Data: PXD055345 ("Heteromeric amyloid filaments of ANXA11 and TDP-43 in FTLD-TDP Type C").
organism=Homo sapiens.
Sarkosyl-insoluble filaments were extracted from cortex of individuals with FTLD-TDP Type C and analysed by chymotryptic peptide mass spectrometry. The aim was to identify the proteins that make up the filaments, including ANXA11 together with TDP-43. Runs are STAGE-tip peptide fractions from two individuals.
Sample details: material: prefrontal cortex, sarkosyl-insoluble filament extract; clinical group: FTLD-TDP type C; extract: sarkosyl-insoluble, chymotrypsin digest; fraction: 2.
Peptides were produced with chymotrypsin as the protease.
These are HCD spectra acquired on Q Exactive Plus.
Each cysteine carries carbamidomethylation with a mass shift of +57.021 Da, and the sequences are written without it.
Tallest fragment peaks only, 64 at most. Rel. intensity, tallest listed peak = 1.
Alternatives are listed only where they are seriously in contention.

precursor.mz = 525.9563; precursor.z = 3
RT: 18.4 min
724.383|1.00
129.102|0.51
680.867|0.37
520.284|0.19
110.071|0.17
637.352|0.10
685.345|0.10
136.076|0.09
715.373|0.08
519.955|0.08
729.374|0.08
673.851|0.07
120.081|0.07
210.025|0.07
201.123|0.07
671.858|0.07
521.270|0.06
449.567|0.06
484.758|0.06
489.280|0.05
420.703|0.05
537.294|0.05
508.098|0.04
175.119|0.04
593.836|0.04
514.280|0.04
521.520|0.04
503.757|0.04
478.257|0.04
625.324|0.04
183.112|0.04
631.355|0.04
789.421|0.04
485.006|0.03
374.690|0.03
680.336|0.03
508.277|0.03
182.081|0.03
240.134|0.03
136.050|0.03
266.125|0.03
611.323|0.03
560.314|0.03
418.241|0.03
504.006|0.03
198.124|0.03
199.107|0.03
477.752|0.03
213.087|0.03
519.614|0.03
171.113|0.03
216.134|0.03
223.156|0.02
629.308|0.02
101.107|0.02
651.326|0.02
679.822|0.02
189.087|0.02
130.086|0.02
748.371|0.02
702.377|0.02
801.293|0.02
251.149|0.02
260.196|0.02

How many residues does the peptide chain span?
Peptide length = 16 residues.

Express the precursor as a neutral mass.
1574.847 Da, calculated as (m/z − 1.00728) × 3.

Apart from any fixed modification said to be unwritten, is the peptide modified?
No, none.

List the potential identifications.
KSSSIQRSAAAAAATR [confident, 99%]

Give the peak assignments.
[(175.12, "y1"), (418.24, "y4"), (489.28, "y5"), (560.31, "y6"), (631.36, "y7"), (789.42, "y9"), (537.29, "y11 2+"), (593.84, "y12 2+"), (637.35, "y13 2+"), (680.87, "y14 2+"), (724.38, "y15 2+"), (216.13, "b2"), (671.86, "y14-H2O 2+"), (715.37, "y15-H2O 2+"), (198.12, "b2-H2O"), (199.11, "b2-NH3"), (101.11, "a1"), (519.96, "parent-H2O 3+"), (520.28, "parent-NH3 3+"), (183.11, "internal SI-H2O"), (201.12, "internal SI")]

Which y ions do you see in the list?
y1, y4, y5, y6, y7, y9, y11, y12, y13, y14 and y15.

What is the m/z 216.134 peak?
What appears at m/z 216.134 is b2, namely the first 2 residues (KS), charge 1+.

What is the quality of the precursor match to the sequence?
The deviation from the calculated m/z of 525.9569 is -1.1 ppm.